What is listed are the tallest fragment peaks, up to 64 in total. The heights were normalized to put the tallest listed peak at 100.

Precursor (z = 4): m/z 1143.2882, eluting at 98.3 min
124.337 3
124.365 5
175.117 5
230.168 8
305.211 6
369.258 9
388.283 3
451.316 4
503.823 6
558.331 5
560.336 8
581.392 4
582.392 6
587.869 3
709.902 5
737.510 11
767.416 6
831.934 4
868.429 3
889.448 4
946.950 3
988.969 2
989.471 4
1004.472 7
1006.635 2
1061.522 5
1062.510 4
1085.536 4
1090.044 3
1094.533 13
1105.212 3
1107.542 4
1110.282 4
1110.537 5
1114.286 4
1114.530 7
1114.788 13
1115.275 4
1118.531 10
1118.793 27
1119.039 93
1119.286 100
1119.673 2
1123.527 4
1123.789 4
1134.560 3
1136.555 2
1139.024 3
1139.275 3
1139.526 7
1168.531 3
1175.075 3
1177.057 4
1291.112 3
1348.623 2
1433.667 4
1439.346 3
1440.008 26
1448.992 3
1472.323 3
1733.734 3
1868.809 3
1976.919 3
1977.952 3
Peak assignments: y1 +R = 175.117 | y5 = 558.331 | y7 +K(tmtpro)E = 1119.673 | y7^2+ = 560.336 | y12^2+ = 868.429 | b1 +(tmtpro)-K(tmtpro) = 737.510 | b1^2+ = 369.258 | b4 +PAT = 1006.635 | b4^2+ = 503.823 | b6^2+ +PA = 587.869 | b8^2+ +ED = 709.902 | b9^2+ +D = 767.416 | b10^2+ +E = 831.934 | b11^2+ +D = 889.448 | b12^2+ +D = 946.950 | b13^2+ +D = 1004.472 | b15^2+ +ID = 1118.531 | b16^2+ +L = 1175.075 | y15-H3PO4 = 1976.919 | y15-H3PO4^2+ = 988.969 | y16-H3PO4^2+ = 1062.510 | y17-H3PO4^2+ = 1119.039 | y28-H3PO4^2+ = 1733.734 | prec-H3PO4^4+ = 1118.793 | prec-NH3^4+ = 1139.024 | cleaved tag = 305.211 | y15-H3PO4^2+ isotope = 989.471 | prec-NH3^4+ isotope = 1139.275 | prec-NH3^4+ 2nd isotope = 1139.526
Possible peptides:
  (tmtpro)-K(tmtpro)PATPAEDDEDDDIDLFGS(ph)DNEEEDK(tmtpro)EAAQLR | 99%
Formula: C171[13C]21H301N42[15N]6O77P
Theoretical neutral mass: 4569.1377 Da
Precursor mass error: -3.1 ppm
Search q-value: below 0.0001
Protein: Elongation factor 1-delta (EEF1D, P29692)
Residues: 144-175
Taxon: Homo sapiens
Precursor neutral mass: 4569.124 Da

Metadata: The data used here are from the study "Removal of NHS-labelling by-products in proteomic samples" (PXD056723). The study covers Homo sapiens and Bos taurus. Sample details: strain: Expi293; material: cell line tryptic peptides; treatment: pooled quench conditions; extract: phosphopeptide enriched (Zr IMAC); pooled channels: Tris, hydroxylamine, methylamine quench. Protease: trypsin. Acquisition: HCD on Orbitrap Ascend.